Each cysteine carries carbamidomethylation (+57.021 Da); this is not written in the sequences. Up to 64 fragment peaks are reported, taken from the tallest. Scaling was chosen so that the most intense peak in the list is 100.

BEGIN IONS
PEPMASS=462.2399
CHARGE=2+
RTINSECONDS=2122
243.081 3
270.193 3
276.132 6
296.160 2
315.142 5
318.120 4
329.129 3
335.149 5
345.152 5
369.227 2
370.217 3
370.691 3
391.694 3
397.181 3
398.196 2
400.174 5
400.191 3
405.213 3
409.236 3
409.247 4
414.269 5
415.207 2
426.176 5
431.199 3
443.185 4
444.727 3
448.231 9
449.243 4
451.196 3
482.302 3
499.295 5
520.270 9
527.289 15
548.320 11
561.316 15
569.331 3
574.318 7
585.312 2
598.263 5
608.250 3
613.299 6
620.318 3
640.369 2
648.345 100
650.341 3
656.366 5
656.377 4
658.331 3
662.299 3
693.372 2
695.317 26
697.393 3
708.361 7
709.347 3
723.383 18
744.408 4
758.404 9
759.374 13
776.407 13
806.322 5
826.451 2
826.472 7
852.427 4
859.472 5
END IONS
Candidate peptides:
1. FQSIICR (99%)
Intensity explained: 41%; Backbone bonds with an ion: 5 of 6; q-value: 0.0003; From protein: E3 ubiquitin-protein ligase HERC2 (HERC2, O95714); Location: 344-350; Taxon: Homo sapiens; Precursor neutral mass: 922.465 Da
Matched peaks: 276.132 -> b2, 318.120 -> y2-NH3, 335.149 -> y2, 345.152 -> b3-H2O, 431.199 -> y3-NH3, 448.231 -> y3, 561.316 -> y4, 648.345 -> y5, 758.404 -> y6-H2O, 759.374 -> y6-NH3, 776.407 -> y6

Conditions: organism=Homo sapiens. Experimental condition: strain: FreeStyle 293-F; material: cells; treatment: biotinylated GCGR agonist; dose: 1 µM; time: 10 min. Digest: trypsin.